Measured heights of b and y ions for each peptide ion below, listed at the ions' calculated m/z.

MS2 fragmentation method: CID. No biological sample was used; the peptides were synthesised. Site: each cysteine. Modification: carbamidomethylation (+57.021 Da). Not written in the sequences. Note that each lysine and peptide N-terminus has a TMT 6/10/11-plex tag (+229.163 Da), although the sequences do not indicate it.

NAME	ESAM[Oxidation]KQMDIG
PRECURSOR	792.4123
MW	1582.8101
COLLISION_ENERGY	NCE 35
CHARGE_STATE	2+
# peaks
698.354 , 100 = b8^2+
754.896 , 31 = b9^2+
640.841 , 10 = b7^2+
575.321 , 7 = b6^2+
359.213 , 6 = b1
517.282 , 4 = b3
1225.612 , 4 = y9
446.245 , 3 = b2
511.291 , 2 = b5^2+
563.249 , 2 = y5
664.317 , 2 = b4
920.507 , 2 = y6
1021.575 , 2 = b5
1067.543 , 2 = y7
569.794 , 1 = y8^2+
1138.580 , 1 = y8
END

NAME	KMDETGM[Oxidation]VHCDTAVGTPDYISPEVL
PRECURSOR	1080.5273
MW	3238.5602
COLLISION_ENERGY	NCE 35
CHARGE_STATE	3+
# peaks
1348.642 , 100 = b20^2+
1025.494 , 82 = b14^2+
1392.158 , 53 = b21^2+
1104.529 , 34 = b16^2+
1210.568 , 29 = b18^2+
1032.525 , 24 = y9
889.917 , 21 = b11^2+
975.960 , 19 = b13^2+
457.266 , 14 = y4
1292.100 , 14 = b19^2+
1054.005 , 13 = b15^2+
544.298 , 9 = y5
1190.594 , 9 = y11
833.496 , 8 = b3
1360.699 , 8 = y13
752.389 , 7 = b9^2+
683.859 , 6 = b8^2+
832.404 , 4 = b10^2+
940.441 , 4 = b12^2+
962.538 , 4 = b4
820.445 , 3 = y7
1063.586 , 3 = b5
1289.662 , 3 = y12
1366.711 , 3 = b8
1505.206 , 3 = b23^2+
417.251 , 2 = b3^2+
587.428 , 2 = b1
634.325 , 2 = b7^2+
657.382 , 2 = y6
935.472 , 2 = y8
1133.573 , 2 = y10
1503.770 , 2 = b9
1778.828 , 2 = b11
986.970 , 1 = y18^2+
1060.487 , 1 = y19^2+
1204.043 , 1 = y22^2+
1261.557 , 1 = y23^2+
1267.643 , 1 = b7
1327.077 , 1 = y24^2+
1461.747 , 1 = y14
END

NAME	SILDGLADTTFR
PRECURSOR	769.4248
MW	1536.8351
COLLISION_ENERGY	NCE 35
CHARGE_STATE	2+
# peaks
658.397 , 100 = b4
880.452 , 92 = y8
524.283 , 70 = y4
1014.567 , 58 = b8
430.286 , 14 = b2
828.503 , 14 = b6
543.370 , 13 = b3
995.479 , 13 = y9
1108.563 , 13 = y10
317.202 , 11 = b1
715.419 , 10 = b5
899.540 , 10 = b7
1221.647 , 6 = y11
710.347 , 5 = y6
639.310 , 4 = y5
1115.615 , 3 = b9
1363.731 , 3 = b11
412.219 , 2 = y7^2+
823.431 , 2 = y7
1216.662 , 2 = b10
322.187 , 1 = y2
423.235 , 1 = y3
END

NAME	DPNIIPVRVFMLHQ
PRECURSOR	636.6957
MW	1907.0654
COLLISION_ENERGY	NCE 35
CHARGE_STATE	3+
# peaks
812.976 , 100 = b12^2+
881.505 , 38 = b13^2+
756.434 , 23 = b11^2+
669.377 , 16 = b4
782.461 , 13 = b5
690.914 , 10 = b10^2+
563.813 , 9 = y9^2+
1126.619 , 9 = y9
345.197 , 7 = b1
556.293 , 6 = b3
774.397 , 6 = y6
284.135 , 3 = y2
528.260 , 2 = y4
620.355 , 2 = y10^2+
733.919 , 2 = y12^2+
1029.566 , 2 = y8
617.379 , 1 = b9^2+
END